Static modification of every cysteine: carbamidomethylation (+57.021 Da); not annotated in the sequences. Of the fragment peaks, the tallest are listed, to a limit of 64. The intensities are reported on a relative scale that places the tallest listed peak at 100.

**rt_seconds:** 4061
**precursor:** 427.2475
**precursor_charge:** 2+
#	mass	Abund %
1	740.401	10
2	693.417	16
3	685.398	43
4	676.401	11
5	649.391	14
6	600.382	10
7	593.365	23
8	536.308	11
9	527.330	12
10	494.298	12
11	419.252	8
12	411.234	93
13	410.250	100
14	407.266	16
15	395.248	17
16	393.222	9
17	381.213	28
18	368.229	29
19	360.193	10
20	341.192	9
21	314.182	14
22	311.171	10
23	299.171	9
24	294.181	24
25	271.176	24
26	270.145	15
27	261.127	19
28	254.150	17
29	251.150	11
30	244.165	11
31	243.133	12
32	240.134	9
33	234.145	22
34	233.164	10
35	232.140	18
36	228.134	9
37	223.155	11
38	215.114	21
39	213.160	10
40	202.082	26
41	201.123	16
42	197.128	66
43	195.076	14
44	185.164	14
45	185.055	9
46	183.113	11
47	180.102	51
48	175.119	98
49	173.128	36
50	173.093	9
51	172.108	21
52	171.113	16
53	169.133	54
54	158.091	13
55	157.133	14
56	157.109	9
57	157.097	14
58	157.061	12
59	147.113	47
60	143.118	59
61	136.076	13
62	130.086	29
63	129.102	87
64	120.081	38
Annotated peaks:
mz,ion
147.113,y1 +K
234.145,y2 +S
381.213,y3 +F
494.298,y4 +I
593.365,y5 +V
740.401,y6 +M[+15.9949]
261.127,b2 +LM[+15.9949]
360.193,b3 +V
129.102,y1-H2O
130.086,y1-NH3
676.401,y6-CH4SO
197.128,b2-CH4SO
395.248,precursor-CH4SO^2
120.081,F immonium
Sequences that fit:
#1 LM[+15.9949]VIFSK 99%
Formula: C40H68N8O10S; Precursor mass error: +3.0 ppm; Intensity explained: 27%; Cleavages seen: 6 of 6; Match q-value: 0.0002; Order not fixed by the main ion series: none

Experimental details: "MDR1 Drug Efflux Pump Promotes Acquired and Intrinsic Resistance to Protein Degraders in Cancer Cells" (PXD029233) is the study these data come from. Taxonomy: Homo sapiens. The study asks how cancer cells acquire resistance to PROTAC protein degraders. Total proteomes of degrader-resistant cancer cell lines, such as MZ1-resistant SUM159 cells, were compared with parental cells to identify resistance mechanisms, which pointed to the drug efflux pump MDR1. The sample: strain: SUM159; material: cancer cells; resistance: MZ1-resistant; extract: total proteome. The digestion used trypsin. Fragmentation method: HCD.